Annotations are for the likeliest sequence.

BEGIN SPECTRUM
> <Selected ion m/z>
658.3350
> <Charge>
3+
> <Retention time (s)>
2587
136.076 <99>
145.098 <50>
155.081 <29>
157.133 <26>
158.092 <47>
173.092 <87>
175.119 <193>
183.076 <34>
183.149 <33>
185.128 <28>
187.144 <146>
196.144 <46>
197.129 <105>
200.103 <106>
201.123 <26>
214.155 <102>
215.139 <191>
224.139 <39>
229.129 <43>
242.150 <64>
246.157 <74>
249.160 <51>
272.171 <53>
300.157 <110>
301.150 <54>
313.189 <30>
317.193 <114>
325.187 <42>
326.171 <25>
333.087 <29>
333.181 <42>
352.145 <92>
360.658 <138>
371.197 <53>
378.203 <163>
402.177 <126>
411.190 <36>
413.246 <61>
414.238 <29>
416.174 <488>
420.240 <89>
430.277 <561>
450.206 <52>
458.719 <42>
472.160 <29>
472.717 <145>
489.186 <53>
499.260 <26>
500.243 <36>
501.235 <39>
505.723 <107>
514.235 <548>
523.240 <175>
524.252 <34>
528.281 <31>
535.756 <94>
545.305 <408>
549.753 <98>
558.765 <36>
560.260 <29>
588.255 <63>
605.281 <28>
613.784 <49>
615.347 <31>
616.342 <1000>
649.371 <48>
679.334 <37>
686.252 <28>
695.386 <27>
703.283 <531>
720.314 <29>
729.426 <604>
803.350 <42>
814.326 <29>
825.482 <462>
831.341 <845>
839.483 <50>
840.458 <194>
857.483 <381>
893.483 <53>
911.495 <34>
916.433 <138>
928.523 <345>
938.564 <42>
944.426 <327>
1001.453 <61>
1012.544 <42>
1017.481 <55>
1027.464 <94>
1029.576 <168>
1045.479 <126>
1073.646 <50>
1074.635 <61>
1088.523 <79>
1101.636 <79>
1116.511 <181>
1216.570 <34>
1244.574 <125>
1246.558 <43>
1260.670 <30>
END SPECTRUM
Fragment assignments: y1 +R (175.12) | y2 +A (246.16) | y3 +A (317.19) | y4 +L (430.28) | y5 +D (545.31) | y6 +A (616.34) | y7 +L (729.43) | y8 +Q (857.48) | y9 +A (928.52) | y10 +T (1029.58) | b2 +[Carbamidomethyl]-C[Carbamidomethyl]D (333.09) | b3 +R (489.19) | b4 +V (588.26) | b5 +D (703.28) | b5++ (352.15) | b6 +Q (831.34) | b6++ (416.17) | b7 +L (944.43) | b7++ (472.72) | b8 +T (1045.48) | b8++ (523.24) | b9 +A (1116.51) | b9++ (558.77) | b10 +Q (1244.57) | b11++ +L (679.33) | y1-NH3 (158.09) | y2-NH3 (229.13) | y5-NH3 (528.28) | y8-NH3 (840.46) | y8-H2O++ (420.24) | y9-NH3 (911.50) | y10-NH3 (1012.54) | b3-NH3 (472.16) | b5-NH3 (686.25) | b8-H2O (1027.46) | b8-H2O++ (514.24) | b9-H2O++ (549.75) | b10-H2O++ (613.78) | a4 (560.26) | a6 (803.35) | a7 (916.43) | a8 (1017.48) | a9 (1088.52) | a10 (1216.57) | internal TA-CO (145.10) | internal TA-H2O (155.08) | internal LA-CO (157.13) | internal TA (173.09) | internal LA (185.13) | internal LT-CO (187.14) | internal LT-H2O (197.13) | internal AQ (200.10) | internal QL-CO (214.16) | internal LT (215.14) | internal QL (242.15) | internal LAD (300.16) | internal TAQ (301.15) | internal AQL (313.19) | internal QLTA (414.24) | internal RVDQ (499.26)
Best hit: [Carbamidomethyl]-C[Carbamidomethyl]DRVDQLTAQLADLAAR
Conf.: 70%
Also possible: none of these (30%)
Precursor neutral mass: 1971.983 Da

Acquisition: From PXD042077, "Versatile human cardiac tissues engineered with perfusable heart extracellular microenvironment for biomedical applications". Species: Sus scrofa domesticus. The sample: material: decellularized heart extracellular matrix hydrogel. Protease used: trypsin. Measured on Q Exactive HF (HCD).